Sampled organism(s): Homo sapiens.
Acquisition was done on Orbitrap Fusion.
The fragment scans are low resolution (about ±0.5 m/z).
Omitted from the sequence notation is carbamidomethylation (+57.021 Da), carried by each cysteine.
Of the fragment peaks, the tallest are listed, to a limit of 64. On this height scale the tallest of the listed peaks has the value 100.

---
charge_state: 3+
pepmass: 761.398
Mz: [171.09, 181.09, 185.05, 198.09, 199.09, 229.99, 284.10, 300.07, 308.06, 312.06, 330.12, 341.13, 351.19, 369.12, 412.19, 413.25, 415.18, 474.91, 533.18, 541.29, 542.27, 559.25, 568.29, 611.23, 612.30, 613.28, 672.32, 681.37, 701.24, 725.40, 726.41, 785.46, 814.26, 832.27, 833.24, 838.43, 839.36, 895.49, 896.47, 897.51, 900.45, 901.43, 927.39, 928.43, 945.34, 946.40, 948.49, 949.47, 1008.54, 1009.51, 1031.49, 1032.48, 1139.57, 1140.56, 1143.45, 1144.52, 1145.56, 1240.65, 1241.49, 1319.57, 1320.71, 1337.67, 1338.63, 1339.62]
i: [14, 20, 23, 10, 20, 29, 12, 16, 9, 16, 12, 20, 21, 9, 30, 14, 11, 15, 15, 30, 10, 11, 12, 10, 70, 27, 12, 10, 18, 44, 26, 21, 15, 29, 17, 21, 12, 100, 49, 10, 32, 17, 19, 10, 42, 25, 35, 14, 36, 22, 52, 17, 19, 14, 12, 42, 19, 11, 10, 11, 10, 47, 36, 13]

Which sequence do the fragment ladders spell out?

A precursor at m/z 761.398 with charge 3+ means a neutral mass of 2281.172 Da.

y series, read from the C-terminus, beginning at water plus a proton (19.018):
y ion 185.05: +166.03 = an unread stretch
y ion 284.10: +99.05 = V
y ion 341.13: +57.03 = G
y ion 412.19: +71.06 = A
y ion 541.29: +129.10 = E
y ion 612.30: +71.01 = A
y ion 725.40: +113.10 = L/I
y ion 838.43: +113.03 = L/I
y ion 895.49: +57.06 = G
y ion 1008.54: +113.05 = L/I
y ion 1139.57: +131.03 = M
y ion 1240.65: +101.08 = T
y ion 1337.67: +97.02 = P
From the end of the y ladder to the whole peptide (MH+): 944.51 = an unread stretch

The b-ion series, read from the N-terminus, with a start of 1.007 (one proton):
b2 229.99: +228.98 = a gap (could be D + N, or K/Q + T, in either order)
b ion 533.18: +303.19 = a gap (could be F + R, or M(+15.99) + R, in either order)
b ion 701.24: +168.06 = a gap (could be A + P, in either order)
b ion 832.27: +131.03 = M
b ion 945.34: +113.07 = L/I
b ion 1143.45: +198.11 = a gap (could be P + T, or V + V, in either order)

These steps get as far as [gap 228.98][gap 303.19][gap 168.06]MLPTMLGLLAEAGV[gap 166.03], leaving the gaps open. Read L as L or I.

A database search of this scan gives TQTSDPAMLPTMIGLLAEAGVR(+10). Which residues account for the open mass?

TQ weighs 229.106, for the gap of 228.98.
TSD weighs 303.107, for the gap of 303.19.
PA weighs 168.090, for the gap of 168.06.
R(+10) weighs 166.109, for the gap of 166.03.
Peptide mass: 2281.169 Da (calculated).

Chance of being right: 99%
Fragment annotation: y3++ 171.09 | y1 185.05 | b2 229.99 | y2 284.10 | y3 341.13 | y4 412.19 | b5 533.18 | y5 541.29 | y5 iso1 542.27 | y6 612.30 | y6 iso1 613.28 | b7 701.24 | y7 725.40 | y7 iso1 726.41 | b8-H2O 814.26 | b8 832.27 | b8 iso1 833.24 | y8 838.43 | y8 iso1 839.36 | y9 895.49 | y9 iso1 896.47 | b9 945.34 | b9 iso1 946.40 | y10 1008.54 | y10 iso1 1009.51 | y11 1139.57 | y11 iso1 1140.56 | b11 1143.45 | y12 1240.65 | y12 iso1 1241.49 | y13 1337.67 | y13 iso1 1338.63